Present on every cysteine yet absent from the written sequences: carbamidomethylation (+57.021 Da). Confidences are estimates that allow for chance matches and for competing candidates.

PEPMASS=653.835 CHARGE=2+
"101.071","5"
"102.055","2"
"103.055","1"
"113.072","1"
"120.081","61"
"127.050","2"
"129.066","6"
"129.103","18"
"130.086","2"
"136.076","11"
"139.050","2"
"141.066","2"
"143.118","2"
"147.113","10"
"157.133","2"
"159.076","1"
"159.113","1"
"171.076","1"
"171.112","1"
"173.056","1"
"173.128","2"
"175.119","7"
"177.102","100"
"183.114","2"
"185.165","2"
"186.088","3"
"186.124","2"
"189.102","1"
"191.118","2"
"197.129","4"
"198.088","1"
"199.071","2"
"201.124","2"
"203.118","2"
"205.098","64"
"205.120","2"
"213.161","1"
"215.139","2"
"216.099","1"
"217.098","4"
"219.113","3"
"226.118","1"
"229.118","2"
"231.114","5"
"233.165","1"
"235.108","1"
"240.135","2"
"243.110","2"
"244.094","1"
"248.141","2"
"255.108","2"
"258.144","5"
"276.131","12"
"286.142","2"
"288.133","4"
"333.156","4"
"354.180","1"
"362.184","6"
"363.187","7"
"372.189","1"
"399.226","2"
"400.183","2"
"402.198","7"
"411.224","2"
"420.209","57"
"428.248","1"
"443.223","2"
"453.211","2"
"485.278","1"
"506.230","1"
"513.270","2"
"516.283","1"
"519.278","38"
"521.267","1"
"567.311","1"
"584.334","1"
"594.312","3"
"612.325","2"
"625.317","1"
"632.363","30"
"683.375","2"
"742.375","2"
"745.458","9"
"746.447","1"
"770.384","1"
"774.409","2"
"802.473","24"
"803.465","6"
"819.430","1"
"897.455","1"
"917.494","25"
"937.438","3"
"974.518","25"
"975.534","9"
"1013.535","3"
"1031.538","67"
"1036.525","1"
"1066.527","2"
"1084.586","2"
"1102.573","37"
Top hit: no peptide assigned
Neutral mass: 1305.655 Da

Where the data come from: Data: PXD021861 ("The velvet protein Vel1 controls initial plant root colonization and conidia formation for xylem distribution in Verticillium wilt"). Sample organism: Verticillium dahliae JR2. Sample details: strain: JR2; material: mycelium; medium: potato dextrose medium; time: 72 h growth; extract: GFP-Trap affinity pull-down. The proteins had been digested by trypsin. Acquisition was done on Q Exactive HF. These are deconvoluted peaks, so an ion of higher charge, the precursor included, can appear at its 1+ m/z.